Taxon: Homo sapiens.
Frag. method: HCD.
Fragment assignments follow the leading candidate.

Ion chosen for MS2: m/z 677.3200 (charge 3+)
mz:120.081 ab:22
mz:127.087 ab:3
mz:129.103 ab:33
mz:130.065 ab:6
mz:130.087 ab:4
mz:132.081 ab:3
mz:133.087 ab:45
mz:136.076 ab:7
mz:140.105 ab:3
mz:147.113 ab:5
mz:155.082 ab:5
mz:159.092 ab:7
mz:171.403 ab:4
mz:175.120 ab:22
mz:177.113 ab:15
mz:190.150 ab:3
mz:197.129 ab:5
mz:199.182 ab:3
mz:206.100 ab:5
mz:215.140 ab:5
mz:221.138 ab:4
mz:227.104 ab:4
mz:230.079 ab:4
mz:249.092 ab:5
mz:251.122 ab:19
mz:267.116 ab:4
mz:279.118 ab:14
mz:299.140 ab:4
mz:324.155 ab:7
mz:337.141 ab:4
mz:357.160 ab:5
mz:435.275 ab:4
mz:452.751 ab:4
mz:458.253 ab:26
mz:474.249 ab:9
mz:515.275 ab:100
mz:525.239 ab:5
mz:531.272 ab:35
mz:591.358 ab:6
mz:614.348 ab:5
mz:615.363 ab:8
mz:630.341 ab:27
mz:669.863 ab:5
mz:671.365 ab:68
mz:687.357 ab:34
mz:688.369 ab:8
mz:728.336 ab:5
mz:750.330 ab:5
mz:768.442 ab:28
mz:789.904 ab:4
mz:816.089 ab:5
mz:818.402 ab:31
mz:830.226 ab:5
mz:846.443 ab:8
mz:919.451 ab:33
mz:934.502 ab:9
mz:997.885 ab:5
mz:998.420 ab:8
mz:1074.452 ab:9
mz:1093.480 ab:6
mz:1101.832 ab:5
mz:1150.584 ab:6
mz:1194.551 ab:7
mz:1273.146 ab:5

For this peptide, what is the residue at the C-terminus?
R, that is, arginine.

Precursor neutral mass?
With 1.00728 as the proton mass, (m/z − 1.00728) × 3 = 2028.938 Da.

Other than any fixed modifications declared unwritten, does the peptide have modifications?
Yes, modified as follows: oxidation on M13.

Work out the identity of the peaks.
175.120 [y1] | 458.253 [y3] | 515.275 [y4] | 614.348 [y5] | 671.365 [y6] | 818.402 [y7] | 919.451 [y8] | 299.140 [b4] | 998.420 [b10] | 750.330 [b8-18] | 1194.551 [b12-18] | 127.087 [int. GP-28] | 155.082 [int. GP] | 197.129 [int. LT-18] | 215.140 [int. LT] | 227.104 [int. PE] | 249.092 [int. TM[Oxidation]] | 324.155 [int. PPE] | 159.092 [immonium W]

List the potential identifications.
GSGPPEGWTELTM[Oxidation]GVGPWR - 99%

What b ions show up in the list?
b4 and b10.

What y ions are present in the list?
y1, y3, y4, y5, y6, y7 and y8.

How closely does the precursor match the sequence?
The error is +0.9 ppm, given a calculated m/z of 677.3194.

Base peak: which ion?
The peak at m/z 515.275 is the ion y4, which here means the last 4 residues (GPWR), charge 1+.